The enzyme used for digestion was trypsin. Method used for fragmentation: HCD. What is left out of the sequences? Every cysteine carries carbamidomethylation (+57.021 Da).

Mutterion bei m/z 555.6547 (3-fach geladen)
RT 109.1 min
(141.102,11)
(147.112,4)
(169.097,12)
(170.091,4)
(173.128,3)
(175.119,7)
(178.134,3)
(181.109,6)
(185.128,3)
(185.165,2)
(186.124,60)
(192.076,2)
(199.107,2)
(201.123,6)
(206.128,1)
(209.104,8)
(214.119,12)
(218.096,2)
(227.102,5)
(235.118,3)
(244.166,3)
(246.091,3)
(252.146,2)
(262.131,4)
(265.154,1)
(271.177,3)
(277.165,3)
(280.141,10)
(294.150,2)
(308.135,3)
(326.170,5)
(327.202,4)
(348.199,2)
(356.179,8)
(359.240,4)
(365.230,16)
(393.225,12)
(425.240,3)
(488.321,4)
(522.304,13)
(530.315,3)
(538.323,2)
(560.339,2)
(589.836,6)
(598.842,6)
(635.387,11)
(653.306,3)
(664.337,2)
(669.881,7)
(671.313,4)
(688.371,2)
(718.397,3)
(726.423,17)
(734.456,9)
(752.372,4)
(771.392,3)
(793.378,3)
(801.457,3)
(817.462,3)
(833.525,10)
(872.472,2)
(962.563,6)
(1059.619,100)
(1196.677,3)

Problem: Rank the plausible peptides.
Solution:
1) NVLAAHPEVVIYALR [almost certain]

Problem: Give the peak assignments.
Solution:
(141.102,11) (unassigned)
(147.112,4) (unassigned)
(169.097,12) (unassigned)
(170.091,4) (unassigned)
(173.128,3) (unassigned)
(175.119,7) (y(1))
(178.134,3) (unassigned)
(181.109,6) (int. AH-28)
(185.128,3) (int. LA)
(185.165,2) (unassigned)
(186.124,60) (a(2))
(192.076,2) (unassigned)
(199.107,2) (int. PE-28)
(201.123,6) (unassigned)
(206.128,1) (unassigned)
(209.104,8) (int. AH)
(214.119,12) (b(2))
(218.096,2) (unassigned)
(227.102,5) (int. PE)
(235.118,3) (int. HP)
(244.166,3) (unassigned)
(246.091,3) (unassigned)
(252.146,2) (unassigned)
(262.131,4) (unassigned)
(265.154,1) (unassigned)
(271.177,3) (y(2)-17)
(277.165,3) (unassigned)
(280.141,10) (int. AAH)
(294.150,2) (unassigned)
(308.135,3) (unassigned)
(326.170,5) (int. PEV)
(327.202,4) (b(3))
(348.199,2) (unassigned)
(356.179,8) (unassigned)
(359.240,4) (y(3))
(365.230,16) (unassigned)
(393.225,12) (int. LAAH)
(425.240,3) (int. PEVV)
(488.321,4) (unassigned)
(522.304,13) (y(4))
(530.315,3) (y(9)^2)
(538.323,2) (int. PEVVI)
(560.339,2) (unassigned)
(589.836,6) (y(10)-18^2)
(598.842,6) (y(10)^2)
(635.387,11) (y(5))
(653.306,3) (unassigned)
(664.337,2) (unassigned)
(669.881,7) (y(12)^2)
(671.313,4) (unassigned)
(688.371,2) (unassigned)
(718.397,3) (unassigned)
(726.423,17) (y(13)^2)
(734.456,9) (y(6))
(752.372,4) (unassigned)
(771.392,3) (unassigned)
(793.378,3) (unassigned)
(801.457,3) (unassigned)
(817.462,3) (unassigned)
(833.525,10) (y(7))
(872.472,2) (unassigned)
(962.563,6) (y(8))
(1059.619,100) (y(9))
(1196.677,3) (y(10))

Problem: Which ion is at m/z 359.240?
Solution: The signal at m/z 359.240 is annotated y(3): the last 3 residues (ALR), charge 1+.

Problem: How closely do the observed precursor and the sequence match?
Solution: m/z calculated: 555.6543. Resulting error: +0.8 ppm.

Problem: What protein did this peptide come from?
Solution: Uracil phosphoribosyltransferase (B9G79_03270, A0A1Z3N5B1, Bdellovibrio bacteriovorus), residues 201 to 215.

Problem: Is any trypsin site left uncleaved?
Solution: Missed cleavages: none.